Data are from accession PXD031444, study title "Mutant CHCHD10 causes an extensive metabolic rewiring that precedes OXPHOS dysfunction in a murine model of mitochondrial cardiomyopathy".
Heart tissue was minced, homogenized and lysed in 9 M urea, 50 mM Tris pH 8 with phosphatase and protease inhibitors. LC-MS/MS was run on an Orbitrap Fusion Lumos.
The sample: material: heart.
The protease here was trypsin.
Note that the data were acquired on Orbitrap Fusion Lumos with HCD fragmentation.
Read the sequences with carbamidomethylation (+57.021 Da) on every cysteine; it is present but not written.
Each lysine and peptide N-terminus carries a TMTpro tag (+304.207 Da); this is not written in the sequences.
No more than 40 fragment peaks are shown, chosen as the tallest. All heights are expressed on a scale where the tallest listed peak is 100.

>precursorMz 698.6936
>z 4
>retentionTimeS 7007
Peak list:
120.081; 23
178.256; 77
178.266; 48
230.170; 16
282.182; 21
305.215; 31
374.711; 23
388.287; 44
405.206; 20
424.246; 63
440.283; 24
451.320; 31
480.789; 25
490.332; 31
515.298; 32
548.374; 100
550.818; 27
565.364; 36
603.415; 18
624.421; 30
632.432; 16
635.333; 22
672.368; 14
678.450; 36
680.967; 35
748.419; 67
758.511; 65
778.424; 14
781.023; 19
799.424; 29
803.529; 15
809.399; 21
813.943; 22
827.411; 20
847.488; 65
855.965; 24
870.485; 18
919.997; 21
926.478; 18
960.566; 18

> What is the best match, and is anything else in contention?
AGDSIVLSAISILGKPLPK
Match confidence: very high

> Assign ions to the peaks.
intact tag 305.22; y1 451.32; y2 548.37; internal LGK 603.42; y6++ 624.42; b4 635.33; y7++ 680.97; b5 748.42; y4 758.51; y9++ 781.02; b6 847.49; b7 960.57

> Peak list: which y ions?
y1, y2, y4, y6, y7 and y9.

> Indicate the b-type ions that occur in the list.
b4, b5, b6 and b7.